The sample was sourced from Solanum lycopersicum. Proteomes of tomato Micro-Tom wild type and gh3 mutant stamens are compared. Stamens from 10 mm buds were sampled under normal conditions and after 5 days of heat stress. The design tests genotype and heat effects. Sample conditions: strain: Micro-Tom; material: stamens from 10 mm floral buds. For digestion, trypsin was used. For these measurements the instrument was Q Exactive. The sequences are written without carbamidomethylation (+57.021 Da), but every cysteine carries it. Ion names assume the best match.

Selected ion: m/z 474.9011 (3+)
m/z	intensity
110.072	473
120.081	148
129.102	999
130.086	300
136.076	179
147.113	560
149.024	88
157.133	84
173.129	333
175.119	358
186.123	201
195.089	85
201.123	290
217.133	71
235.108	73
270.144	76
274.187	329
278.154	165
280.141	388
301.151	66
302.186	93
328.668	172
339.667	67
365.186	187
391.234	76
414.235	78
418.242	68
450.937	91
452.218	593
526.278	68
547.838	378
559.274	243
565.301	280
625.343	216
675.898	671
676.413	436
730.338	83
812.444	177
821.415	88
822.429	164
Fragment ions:
y1-H2O	129.10
y4	452.22
y1	147.11
y1-NH3	130.09
y5	565.30
b2	186.12
y3	365.19
y2	278.15
b7	730.34
b4	414.24
b3	301.15
Call: GKDLSNDQISSMK [0.99]
Mods: none
Elemental formula: C57H99N17O23S
Precursor error: -0.4 ppm
Matched intensity: 37%
Cleavages seen: 9 of 12
Observed mass: 1421.681 Da
Order not fixed by the main ion series: G1-K2, S5-D7